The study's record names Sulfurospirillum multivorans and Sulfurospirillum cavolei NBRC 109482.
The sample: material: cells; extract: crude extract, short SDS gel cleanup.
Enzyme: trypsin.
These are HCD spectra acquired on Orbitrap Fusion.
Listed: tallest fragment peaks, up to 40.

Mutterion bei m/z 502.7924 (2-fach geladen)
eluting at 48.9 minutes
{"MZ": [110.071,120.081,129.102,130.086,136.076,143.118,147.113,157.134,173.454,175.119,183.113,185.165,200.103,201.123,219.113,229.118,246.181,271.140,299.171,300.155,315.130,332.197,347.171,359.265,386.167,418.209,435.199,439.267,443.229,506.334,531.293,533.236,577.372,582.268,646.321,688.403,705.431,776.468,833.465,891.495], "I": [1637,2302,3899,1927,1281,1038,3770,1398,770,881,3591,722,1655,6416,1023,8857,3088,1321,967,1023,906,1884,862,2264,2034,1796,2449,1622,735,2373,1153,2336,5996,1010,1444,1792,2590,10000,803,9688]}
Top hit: LDAQAFIVK
P(correct): 99%
Modified residues: none; Calculated mass: 1003.5702 Da; Bond coverage: 8 of 8; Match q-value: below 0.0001; Source protein: PilZ domain-containing protein (SMUL_0180, A0AA86AKC1); Protein positions: 211-219; Order not fixed by the main ion series: none
Fragment assignments: {"y1": 147.11, "y2": 246.18, "y3": 359.27, "y4": 506.33, "y5": 577.37, "y6": 705.43, "y7": 776.47, "y8": 891.50, "b2": 229.12, "b3": 300.16, "b6": 646.32, "y1-18": 129.10, "y1-17": 130.09, "y6-17": 688.40, "a2": 201.12, "internal AQ": 200.10, "internal AF": 219.11, "internal AQA": 271.14, "internal DAQ": 315.13, "internal AFI": 332.20, "internal QAF": 347.17, "internal DAQA": 386.17, "internal AQAF": 418.21, "imm. F": 120.08}